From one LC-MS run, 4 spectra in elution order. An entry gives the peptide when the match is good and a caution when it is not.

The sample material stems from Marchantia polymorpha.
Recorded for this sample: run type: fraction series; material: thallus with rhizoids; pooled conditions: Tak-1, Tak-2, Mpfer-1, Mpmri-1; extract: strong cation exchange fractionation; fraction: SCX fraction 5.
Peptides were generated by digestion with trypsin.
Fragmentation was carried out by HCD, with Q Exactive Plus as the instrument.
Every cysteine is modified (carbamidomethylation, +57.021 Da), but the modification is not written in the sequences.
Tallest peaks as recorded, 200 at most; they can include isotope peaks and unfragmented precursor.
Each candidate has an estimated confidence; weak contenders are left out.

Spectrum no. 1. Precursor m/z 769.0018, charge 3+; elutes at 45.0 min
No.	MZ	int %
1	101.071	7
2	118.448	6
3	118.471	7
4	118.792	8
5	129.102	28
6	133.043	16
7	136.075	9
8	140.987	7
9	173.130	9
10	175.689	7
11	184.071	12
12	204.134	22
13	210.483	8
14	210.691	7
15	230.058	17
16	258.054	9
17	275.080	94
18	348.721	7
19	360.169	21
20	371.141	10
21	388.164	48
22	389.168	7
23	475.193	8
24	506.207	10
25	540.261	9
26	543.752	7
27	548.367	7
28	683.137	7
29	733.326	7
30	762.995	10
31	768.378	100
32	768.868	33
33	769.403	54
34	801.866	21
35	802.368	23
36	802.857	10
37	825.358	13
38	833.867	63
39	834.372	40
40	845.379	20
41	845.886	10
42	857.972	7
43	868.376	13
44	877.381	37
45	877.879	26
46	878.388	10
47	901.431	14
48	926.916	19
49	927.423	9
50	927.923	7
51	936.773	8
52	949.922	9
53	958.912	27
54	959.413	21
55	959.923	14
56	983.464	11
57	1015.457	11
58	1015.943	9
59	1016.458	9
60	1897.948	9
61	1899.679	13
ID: CNIYSPSSTSGIDRDM(+15.99)ANDGK at M+1 (90%)
Molecular formula: C91H146N28O38S2; Order not shown by the fragments: C1-N2, P6-D19, G20-K21
Explained peaks: b2 (275.080); y16 2+ (833.867); b3 (388.164); y16 2+ iso1 (834.372); y17 2+ (877.381); y1-H2O (129.102); y18 2+ (958.912); y17 2+ iso1 (877.879); y16-CH4SO 2+ iso1 (802.368); y2 (204.134); a3 (360.169); y18 2+ iso1 (959.413); y16-CH4SO 2+ (801.866); y17-CH4SO 2+ (845.379); y18-CH4SO 2+ (926.916); a1 (133.043); y18 2+ iso2 (959.923); y16-NH3 2+ (825.358); y17-H2O 2+ (868.376); y19-CH4SO 2+ (983.464); y19 2+ (1015.457); y17 2+ iso2 (878.388); y17-CH4SO 2+ iso1 (845.886); b3-NH3 (371.141); precursor-NH3 3+ (762.995); b2-NH3 (258.054); y18-CH4SO 2+ iso1 (927.423); y18-H2O 2+ (949.922); immonium Y (136.075); y18-CH4SO 2+ iso2 (927.923); b3 iso1 (389.168)

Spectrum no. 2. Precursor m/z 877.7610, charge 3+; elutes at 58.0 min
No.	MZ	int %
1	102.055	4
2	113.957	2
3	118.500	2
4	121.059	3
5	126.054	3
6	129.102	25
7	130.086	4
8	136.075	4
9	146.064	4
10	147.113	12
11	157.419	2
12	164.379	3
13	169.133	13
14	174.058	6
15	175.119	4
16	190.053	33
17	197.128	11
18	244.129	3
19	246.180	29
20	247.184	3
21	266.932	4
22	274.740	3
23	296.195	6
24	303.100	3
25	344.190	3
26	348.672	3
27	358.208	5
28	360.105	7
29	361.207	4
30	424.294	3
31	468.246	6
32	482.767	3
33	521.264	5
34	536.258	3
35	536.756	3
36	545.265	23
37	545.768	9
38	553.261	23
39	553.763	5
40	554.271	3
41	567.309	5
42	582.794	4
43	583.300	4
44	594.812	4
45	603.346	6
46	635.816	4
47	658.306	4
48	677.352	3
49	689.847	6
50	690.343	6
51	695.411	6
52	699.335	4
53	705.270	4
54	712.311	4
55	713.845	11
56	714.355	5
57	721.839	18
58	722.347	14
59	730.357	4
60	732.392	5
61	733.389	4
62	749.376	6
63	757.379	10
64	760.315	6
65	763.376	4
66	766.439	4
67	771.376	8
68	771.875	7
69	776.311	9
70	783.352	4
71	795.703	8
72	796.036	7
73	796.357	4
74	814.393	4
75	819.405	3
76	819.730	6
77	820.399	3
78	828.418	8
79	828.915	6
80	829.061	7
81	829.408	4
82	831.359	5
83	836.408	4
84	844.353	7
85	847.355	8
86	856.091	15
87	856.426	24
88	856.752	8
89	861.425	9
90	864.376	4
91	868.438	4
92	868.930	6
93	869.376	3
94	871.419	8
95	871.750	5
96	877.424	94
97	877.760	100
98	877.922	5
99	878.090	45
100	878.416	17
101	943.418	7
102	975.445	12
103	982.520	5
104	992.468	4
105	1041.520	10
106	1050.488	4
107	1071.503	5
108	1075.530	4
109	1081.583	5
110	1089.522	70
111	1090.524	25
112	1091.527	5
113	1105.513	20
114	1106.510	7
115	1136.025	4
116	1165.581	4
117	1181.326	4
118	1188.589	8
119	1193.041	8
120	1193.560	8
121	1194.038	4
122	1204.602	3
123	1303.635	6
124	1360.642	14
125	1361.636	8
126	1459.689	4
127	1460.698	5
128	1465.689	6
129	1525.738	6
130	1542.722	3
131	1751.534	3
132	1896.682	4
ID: (+43.01)-M(+15.99)EDDKVAKPVVGDVPMEEGGKDVK (70%) / other (30%)
Explained peaks: precursor 3+ (877.760); y10 (1089.522); precursor 3+ iso1 (878.090); y2 (246.180); y10 iso1 (1090.524); y1-H2O (129.102); precursor-CH4SO 3+ (856.426); y10 2+ (545.265); y14-NH3 2+ (721.839); y13 (1360.642); y14-NH3 2+ iso1 (722.347); y9-NH3 (975.445); y1 (147.113); y10 2+ iso1 (545.768); y8 (861.425); b22 2+ (1193.560); y15-NH3 2+ (771.376); y16 2+ (828.418); y11 (1188.589); y13 iso1 (1361.636); y15-NH3 2+ iso1 (771.875); internal EDD (360.105); y16 2+ iso1 (828.915); internal PVV (296.195); b14-NH3 (1525.738); internal PVVGD (468.246); y6 (603.346); y12 (1303.635); y7 (732.392); internal PVVGDV (567.309); y14 iso1 (1460.698); y10 iso2 (1091.527); y10-H2O (1071.503); y3 (361.207); y14 2+ (730.357); y14 (1459.689); y9 (992.468); immonium E (102.055); y1-NH3 (130.086); b21 2+ (1136.025); y10-NH3 2+ (536.756); internal KPVV (424.294); y16-H2O 2+ (819.405); b14 (1542.722); y10-H2O 2+ (536.258); y2 iso1 (247.184)

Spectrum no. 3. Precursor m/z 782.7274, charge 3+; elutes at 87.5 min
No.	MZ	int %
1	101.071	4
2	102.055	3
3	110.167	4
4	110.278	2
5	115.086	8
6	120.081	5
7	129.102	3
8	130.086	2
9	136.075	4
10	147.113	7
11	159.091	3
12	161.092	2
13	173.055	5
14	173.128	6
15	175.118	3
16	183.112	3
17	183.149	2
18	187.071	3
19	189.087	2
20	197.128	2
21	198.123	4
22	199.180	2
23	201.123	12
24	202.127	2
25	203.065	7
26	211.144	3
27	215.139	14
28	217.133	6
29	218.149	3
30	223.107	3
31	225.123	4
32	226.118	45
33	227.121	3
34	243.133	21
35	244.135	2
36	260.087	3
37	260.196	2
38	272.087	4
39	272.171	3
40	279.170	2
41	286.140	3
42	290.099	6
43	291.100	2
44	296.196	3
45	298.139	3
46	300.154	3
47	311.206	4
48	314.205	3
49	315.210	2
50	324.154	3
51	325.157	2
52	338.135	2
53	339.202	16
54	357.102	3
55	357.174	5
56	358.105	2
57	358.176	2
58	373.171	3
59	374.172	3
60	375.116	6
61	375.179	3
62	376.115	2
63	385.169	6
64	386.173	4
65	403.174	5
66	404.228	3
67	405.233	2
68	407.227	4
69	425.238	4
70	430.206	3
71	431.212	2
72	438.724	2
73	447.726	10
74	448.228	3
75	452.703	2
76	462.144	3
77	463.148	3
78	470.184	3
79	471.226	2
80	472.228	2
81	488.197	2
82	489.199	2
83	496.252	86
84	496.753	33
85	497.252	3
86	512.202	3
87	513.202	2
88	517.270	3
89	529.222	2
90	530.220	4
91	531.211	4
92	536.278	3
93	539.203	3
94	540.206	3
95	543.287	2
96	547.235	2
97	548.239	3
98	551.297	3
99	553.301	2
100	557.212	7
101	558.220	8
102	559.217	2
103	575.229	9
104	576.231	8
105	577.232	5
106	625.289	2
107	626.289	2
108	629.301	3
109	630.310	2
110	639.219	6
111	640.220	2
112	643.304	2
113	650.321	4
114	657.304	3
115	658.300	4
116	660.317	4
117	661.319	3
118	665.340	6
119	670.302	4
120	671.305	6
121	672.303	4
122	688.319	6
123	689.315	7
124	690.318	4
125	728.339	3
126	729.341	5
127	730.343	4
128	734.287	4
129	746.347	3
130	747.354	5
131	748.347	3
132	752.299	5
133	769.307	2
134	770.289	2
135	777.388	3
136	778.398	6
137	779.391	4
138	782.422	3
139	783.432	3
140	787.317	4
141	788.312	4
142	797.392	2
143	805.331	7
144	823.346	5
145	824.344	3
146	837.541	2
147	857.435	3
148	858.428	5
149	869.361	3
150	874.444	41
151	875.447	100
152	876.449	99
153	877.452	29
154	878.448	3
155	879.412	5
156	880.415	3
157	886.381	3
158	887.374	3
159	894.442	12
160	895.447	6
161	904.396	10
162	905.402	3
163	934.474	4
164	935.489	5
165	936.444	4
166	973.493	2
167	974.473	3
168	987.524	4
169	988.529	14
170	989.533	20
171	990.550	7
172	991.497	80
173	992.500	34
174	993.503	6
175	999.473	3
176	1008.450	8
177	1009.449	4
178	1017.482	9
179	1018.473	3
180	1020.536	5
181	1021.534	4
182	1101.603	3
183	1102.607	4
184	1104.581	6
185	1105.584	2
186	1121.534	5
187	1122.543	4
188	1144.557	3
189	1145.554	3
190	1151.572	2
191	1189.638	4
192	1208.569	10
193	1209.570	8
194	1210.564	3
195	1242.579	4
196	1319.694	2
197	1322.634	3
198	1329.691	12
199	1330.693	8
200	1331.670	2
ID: TSSDASNAAVLPQIPPFNYTPR (90%)
Molecular formula: C104H160N28O34; Order not shown by the fragments: T1-S2, S3-A8, P12-Q13, Y19-T20
Explained peaks: y8 2+ (496.252); y8 (991.497); y8 iso1 (992.500); y8 2+ iso1 (496.753); internal LPQ (339.202); y11 (1329.691); y7 (894.442); b10 (904.396); y7 2+ (447.726); b11 (1017.482); y11 iso1 (1330.693); b9 (805.331); internal SSD (290.099); y7 iso1 (895.447); y9 (1104.581); y11 2+ (665.340); y8 iso2 (993.503); immonium F (120.081); b9-H2O (787.317); y5 (650.321); y6-H2O (779.391); internal SSD-H2O (272.087); b8 (734.287); y17-NH3 2+ (934.474); immonium Q (101.071); immonium Y (136.075); b13 (1242.579); y8 2+ iso2 (497.252); y1 (175.118); b10-H2O (886.381); y8-NH3 (974.473); y4 (536.278); y7 2+ iso1 (448.228); b10 iso1 (905.402); y2 (272.171); b11-H2O (999.473); b2 (189.087); y8-H2O (973.493); internal SSD iso1 (291.100); y6 (797.392); y7-H2O 2+ (438.724); a2 (161.092); y9 iso1 (1105.584)

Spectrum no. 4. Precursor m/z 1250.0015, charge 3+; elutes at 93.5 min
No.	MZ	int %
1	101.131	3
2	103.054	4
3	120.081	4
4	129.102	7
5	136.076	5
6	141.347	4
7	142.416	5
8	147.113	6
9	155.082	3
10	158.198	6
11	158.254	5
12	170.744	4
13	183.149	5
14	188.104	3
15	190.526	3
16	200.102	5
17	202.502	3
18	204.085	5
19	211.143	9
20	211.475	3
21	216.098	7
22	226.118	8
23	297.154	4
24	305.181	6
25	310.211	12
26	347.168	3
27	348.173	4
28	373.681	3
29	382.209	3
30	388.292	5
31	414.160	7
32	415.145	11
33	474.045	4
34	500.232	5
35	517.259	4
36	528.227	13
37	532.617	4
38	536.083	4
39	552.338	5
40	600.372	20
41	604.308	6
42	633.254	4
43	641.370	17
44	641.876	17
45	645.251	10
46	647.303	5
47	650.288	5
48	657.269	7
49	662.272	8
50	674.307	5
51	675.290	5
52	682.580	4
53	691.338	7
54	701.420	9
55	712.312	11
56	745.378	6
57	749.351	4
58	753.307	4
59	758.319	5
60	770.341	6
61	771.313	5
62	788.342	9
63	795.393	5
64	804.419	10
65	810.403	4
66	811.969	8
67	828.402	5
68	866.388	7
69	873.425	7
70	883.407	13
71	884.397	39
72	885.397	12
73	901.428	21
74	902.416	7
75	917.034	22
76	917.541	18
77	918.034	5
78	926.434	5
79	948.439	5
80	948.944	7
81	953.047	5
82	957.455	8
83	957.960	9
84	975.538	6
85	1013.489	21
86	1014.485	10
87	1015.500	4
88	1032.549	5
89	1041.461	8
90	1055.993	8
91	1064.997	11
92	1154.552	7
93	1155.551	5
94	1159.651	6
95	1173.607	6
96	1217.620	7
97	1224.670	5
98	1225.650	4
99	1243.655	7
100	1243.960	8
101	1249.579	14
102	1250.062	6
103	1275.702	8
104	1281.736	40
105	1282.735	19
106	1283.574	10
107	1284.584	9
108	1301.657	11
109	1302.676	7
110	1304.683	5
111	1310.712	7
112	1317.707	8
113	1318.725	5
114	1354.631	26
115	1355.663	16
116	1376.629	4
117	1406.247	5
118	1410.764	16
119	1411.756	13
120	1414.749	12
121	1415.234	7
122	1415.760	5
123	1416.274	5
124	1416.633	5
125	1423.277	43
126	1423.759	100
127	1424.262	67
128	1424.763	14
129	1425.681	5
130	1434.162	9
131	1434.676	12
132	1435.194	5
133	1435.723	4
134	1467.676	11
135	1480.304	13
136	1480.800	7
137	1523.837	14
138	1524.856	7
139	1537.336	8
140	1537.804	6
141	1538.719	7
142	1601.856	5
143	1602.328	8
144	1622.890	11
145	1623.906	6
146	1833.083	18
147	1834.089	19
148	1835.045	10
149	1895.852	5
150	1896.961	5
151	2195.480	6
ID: QSTDLENLPQATSELTNAPIVIEPQLELTPDKLK at M+2 (55%) / QSTDLENLPQATSELTN(+0.98)APIVIEPQLELTPDKLK at M+1 (25%) / QSTDLENLPQ(+0.98)ATSELTNAPIVIEPQLELTPDKLK at M+1 (10%)
Explained peaks for the leading candidate: y26 2+ (1423.277); y11 (1281.736); b8-NH3 (884.397); y16 2+ (917.034); b8 (901.428); y5 (600.372); y11 iso1 (1282.735); y16 iso1 (1834.089); y16 2+ iso1 (917.541); y16 (1833.083); y11 2+ (641.370); y11 2+ iso1 (641.876); y12 (1410.764); b8-H2O (883.407); y12 iso1 (1411.756); b5-NH3 (528.227); y26-NH3 2+ (1414.749); b8-NH3 iso1 (885.397); internal PIV (310.211); b4-NH3 (415.145); y6 (701.420); b7 (788.342); y14 2+ (811.969); y24 2+ (1310.712); precursor-NH3 3+ (1243.655); a8 (873.425); b4-H2O (414.160); b6-NH3 (657.269); y1-H2O (129.102); b2 (216.098); b7-H2O (770.341); y1 (147.113); b7-NH3 (771.313); internal PIVIE (552.338); y3 (388.292); y22 2+ (1224.670); y16 2+ iso2 (918.034); b6 (674.307); internal PQA (297.154); a2 (188.104)